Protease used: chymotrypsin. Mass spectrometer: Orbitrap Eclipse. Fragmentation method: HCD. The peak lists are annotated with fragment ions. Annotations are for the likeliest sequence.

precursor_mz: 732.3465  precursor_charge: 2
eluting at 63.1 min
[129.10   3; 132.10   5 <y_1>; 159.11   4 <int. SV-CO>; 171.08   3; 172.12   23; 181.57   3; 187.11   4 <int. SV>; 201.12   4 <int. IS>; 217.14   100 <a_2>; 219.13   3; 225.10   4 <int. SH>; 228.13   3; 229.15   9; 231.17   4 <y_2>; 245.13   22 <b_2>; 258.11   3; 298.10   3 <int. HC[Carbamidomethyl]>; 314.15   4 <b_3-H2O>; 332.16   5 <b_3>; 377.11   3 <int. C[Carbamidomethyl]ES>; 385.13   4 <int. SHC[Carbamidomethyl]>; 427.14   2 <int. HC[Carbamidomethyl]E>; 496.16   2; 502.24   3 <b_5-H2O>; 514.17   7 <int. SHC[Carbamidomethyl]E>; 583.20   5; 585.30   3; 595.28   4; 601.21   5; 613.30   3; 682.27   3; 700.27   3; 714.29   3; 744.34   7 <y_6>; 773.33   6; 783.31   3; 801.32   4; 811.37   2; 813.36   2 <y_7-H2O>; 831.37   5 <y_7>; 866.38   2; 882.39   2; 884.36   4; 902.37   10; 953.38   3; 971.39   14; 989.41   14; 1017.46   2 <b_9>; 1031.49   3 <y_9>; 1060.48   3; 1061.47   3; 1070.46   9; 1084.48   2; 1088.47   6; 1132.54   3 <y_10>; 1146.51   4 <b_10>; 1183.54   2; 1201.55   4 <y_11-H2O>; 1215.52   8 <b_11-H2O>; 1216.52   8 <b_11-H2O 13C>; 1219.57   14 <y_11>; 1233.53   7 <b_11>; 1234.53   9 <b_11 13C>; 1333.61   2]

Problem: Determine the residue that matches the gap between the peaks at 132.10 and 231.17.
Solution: Difference 99.07, in line with valine (V) (residue mass 99.07).

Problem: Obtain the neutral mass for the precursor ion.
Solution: Multiplying (m/z − 1.00728) by 2 gives a neutral mass of 1462.678 Da.

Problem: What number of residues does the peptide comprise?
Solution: It contains 13 residues.

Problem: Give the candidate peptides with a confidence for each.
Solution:
- MISTSISHC[Carbamidomethyl]ESVL, 99%

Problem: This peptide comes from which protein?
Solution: PiggyBac transposable element-derived protein 5 (PGBD5, Q8N414), residues 174 to 186.